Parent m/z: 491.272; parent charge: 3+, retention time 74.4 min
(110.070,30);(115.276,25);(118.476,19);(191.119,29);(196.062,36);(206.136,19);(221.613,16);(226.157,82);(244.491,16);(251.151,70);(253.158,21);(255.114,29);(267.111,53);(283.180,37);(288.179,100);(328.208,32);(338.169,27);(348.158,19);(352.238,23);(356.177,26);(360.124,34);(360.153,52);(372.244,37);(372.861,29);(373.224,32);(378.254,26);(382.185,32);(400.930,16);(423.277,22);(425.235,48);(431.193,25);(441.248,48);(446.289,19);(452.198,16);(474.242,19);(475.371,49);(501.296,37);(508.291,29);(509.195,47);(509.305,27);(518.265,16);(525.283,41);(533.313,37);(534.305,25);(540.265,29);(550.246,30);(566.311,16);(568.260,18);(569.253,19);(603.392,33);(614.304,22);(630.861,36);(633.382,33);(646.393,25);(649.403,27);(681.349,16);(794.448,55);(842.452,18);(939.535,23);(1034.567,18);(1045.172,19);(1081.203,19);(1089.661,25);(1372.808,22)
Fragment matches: 566.311 is y5+ | 360.153 is b3+ +DPF | 431.193 is b4+ +A | 568.260 is b5+ +H | 681.349 is b6+ +L | 550.246 is b5-H2O+ | 110.070 is immonium H
Candidates, best first: {"DPFAHLPKSTFVL": "90%"}
Elemental formula: C71H106N16O18
Calculated monoisotopic mass: 1470.7871 Da
Bond coverage: 5 of 12
Measured neutral mass: 1470.794 Da

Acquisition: Sample details: organism: adeno-associated virus (recombinant vector); strain: AAV serotype 5; material: purified recombinant AAV vector preparation. Protease: Asp-N. Measured on timsTOF fleX MALDI-2.